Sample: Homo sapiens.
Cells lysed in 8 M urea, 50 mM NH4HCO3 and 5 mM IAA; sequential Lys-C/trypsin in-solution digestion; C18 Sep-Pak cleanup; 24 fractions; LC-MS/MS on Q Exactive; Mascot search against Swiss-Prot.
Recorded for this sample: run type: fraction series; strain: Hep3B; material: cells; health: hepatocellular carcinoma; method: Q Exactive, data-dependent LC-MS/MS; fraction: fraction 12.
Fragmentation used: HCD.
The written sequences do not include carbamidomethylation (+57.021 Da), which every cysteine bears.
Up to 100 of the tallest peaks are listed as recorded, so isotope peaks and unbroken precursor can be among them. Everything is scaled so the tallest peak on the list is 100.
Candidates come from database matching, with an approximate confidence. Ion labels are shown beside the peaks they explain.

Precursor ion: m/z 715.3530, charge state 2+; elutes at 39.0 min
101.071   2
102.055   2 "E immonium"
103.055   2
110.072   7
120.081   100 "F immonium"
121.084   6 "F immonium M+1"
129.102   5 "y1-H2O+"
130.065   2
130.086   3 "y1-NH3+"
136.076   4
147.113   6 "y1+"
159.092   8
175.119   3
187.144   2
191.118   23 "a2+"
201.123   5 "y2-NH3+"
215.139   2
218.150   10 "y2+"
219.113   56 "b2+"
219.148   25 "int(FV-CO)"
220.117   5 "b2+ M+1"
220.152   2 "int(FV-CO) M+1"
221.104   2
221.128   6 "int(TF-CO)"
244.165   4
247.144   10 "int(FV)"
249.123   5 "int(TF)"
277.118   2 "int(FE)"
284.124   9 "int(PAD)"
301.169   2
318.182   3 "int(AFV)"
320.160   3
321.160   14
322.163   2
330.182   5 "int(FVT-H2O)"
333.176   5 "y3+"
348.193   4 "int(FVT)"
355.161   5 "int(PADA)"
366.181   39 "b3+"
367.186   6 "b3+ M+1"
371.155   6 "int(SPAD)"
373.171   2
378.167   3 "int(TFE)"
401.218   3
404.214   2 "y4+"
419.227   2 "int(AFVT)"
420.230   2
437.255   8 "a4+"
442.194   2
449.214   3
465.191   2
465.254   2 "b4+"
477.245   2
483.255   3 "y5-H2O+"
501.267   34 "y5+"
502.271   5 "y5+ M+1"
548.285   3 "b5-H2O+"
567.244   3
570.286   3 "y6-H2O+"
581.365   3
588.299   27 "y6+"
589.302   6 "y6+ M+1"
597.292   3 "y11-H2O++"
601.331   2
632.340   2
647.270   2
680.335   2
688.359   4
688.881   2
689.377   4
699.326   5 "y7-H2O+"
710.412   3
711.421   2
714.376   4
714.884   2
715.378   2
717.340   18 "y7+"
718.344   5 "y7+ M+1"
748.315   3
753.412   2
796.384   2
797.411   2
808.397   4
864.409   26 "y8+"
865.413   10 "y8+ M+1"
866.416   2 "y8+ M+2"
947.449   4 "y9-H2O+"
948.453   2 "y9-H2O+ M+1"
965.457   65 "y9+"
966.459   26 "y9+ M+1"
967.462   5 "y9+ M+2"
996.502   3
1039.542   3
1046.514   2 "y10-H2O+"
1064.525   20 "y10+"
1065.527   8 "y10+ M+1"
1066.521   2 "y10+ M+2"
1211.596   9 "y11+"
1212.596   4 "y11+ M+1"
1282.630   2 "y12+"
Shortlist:
- FAFVTFESPADAK	99%
Formula: C68H96N14O20
Precursor error: -0.8 ppm
Intensity explained: 84%
Bond coverage: 12 of 12
Observed mass: 1428.691 Da
Residues the ladder does not order: none